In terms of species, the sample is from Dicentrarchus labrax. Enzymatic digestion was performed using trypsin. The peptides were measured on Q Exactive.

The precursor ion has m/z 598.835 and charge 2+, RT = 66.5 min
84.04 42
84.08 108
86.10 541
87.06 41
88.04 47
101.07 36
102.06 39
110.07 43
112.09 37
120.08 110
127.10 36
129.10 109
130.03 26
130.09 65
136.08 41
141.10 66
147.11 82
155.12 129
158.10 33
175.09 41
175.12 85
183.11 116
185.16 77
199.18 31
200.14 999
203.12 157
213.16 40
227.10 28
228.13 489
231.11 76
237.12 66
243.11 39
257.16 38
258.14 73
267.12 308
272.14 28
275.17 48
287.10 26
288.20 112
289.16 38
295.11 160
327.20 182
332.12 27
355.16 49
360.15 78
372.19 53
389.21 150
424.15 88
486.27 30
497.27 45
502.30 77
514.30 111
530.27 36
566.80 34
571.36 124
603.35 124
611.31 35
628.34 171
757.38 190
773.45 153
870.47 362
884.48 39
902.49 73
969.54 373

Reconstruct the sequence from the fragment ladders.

The precursor, m/z 598.835 with charge state 2+, has neutral mass 1195.655 Da.

y ladder as read from the C-terminus, with water plus a proton (19.018) as the base:
y1 175.12: +156.10 = R
y2 288.20: +113.08 = L/I
y4 514.30: +226.10 = possibly E + P (order not shown)
y5 628.34: +114.04 = N
y6 757.38: +129.04 = E
y7 870.47: +113.09 = L/I
y8 969.54: +99.07 = V
From the last y ion to the whole peptide (MH+): 227.12 = possibly A + R, or L/I + N, or Q + V (order not shown)

The b ions, taken from the N-terminus, build up from a proton (1.007):
b2 228.13: +227.12 = possibly A + R, or L/I + N, or Q + V (order not shown)
b3 327.20: +99.07 = V

So far the sequence reads <gap 227.12>VLEN<gap 226.10>LR, with masses in place of the unread parts. Mass does not tell L from I, so L stands for either.

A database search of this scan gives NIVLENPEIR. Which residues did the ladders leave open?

NI weighs 227.127, for the gap of 227.12.
PE weighs 226.095, for the gap of 226.10.
Calculated mass 1195.656 Da; observed 1195.655 Da.

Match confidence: 99%
Identified fragments: 200.14: a2, 86.10: imm L/I, 228.13: b2, 969.54: y8, 870.47: y7, 757.38: y6, 327.20: b3, 628.34: y5, 288.20: y2, 514.30: y4, 175.12: y1, 185.16: int. IV-CO, 497.27: y4-NH3, 84.04: imm E-H2O, 87.06: a1, 213.16: int. IV, 102.06: imm E, 112.09: imm R-NH3, 611.31: y5-NH3, 227.10: int. PE
Likely interfering peptide: M[Oxidation]FEGLTLNQK [z=2] - 147.11: y1, 275.17: y2, 295.11: b2, 389.21: y3, 424.15: b3, 502.30: y4, 603.35: y5, 773.45: y7, 902.49: y8